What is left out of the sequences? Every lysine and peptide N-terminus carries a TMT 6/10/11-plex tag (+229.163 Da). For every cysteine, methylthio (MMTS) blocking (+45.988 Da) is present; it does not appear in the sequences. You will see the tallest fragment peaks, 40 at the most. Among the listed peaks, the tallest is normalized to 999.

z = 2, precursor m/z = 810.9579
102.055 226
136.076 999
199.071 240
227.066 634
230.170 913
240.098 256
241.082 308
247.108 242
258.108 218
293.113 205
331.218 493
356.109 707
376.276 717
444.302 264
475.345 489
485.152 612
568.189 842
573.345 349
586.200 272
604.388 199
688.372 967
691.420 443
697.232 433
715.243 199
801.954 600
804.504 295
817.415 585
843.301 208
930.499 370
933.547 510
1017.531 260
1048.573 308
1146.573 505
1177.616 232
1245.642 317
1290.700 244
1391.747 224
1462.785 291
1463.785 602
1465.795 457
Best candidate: TLEDQ[Deamidated]LSEVK
Probability correct: 99%
Alternatives: none
Mods: deamidation on Q5; Elemental formula: C65[13C]8H123N13[15N]2O25; Cleavages seen: 9 of 9; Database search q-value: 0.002; Source protein: Myosin-4 (Myh4, Q5SX39); Organism: Mus musculus
Peak assignments: E immonium (102.055); cleaved tag (230.170); b1 (331.218); y1 (376.276); b2 (444.302); y2 (475.345); b3 (573.345); y3 (604.388); b4 (688.372); y4 (691.420); prec-H2O^2+ (801.954); y5 (804.504); b5 (817.415); b6 (930.499); y6 (933.547); b7 (1017.531); y7 (1048.573); b8 (1146.573); y8 (1177.616); b9 (1245.642); y9 (1290.700)

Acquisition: The sample material stems from Mus musculus. Conditions of this sample: strain: C57BL/6J; material: quadriceps muscle; extract: TiO2 phosphopeptide enrichment (acetyl-lysine flow-through); sex: female; mixed groups: young, aged, aged + Corylin, pooled reference. The digest was prepared with trypsin. Source instrument: Orbitrap Fusion Lumos.